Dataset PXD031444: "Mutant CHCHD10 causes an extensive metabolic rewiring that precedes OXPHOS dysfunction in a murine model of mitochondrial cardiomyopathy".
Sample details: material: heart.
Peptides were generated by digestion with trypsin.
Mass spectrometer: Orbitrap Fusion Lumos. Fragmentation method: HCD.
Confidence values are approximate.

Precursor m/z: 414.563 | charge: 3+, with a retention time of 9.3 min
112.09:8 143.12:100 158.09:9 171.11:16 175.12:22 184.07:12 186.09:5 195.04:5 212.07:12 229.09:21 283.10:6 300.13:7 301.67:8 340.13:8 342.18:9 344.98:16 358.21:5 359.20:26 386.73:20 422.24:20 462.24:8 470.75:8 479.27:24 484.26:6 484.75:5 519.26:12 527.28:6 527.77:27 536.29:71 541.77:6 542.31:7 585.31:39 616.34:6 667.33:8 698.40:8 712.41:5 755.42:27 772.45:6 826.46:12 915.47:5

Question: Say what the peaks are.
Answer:
y1 +R 175.12
y3 +PS 359.20
y5(2+) +SR 301.67
y6(2+) +I 358.21
y7 +G 772.45
y7(2+) 386.73
y8(2+) +A 422.24
y9(2+) +N 479.27
y10(2+) +N 536.29
b2 +AV 171.11
y1-NH3 158.09
y3-NH3 342.18
y5-NH3 585.31
y6-NH3 698.40
y7-NH3 755.42
y8-NH3 826.46
y9-NH3(2+) 470.75
y10-H2O(2+) 527.28
y10-NH3(2+) 527.77
a2 143.12
internal-NA 186.09
internal-NN 229.09
internal-NNA 300.13
R-NH3 immonium 112.09

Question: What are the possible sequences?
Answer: AVNNAGISRPSR
Certainty: firm
Could also be: none close

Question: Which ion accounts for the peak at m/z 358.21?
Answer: Assignment for m/z 358.21: y6(2+), i.e. the last 6 residues (ISRPSR), charge 2+.

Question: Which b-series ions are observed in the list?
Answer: b2.

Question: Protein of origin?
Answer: Myomesin 2 (Myom2, Q14BI5), residues 459 to 470.

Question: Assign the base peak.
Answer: Ion: a2. m/z: 143.12. Corresponds to the first 2 residues (AV), charge 1+, minus CO.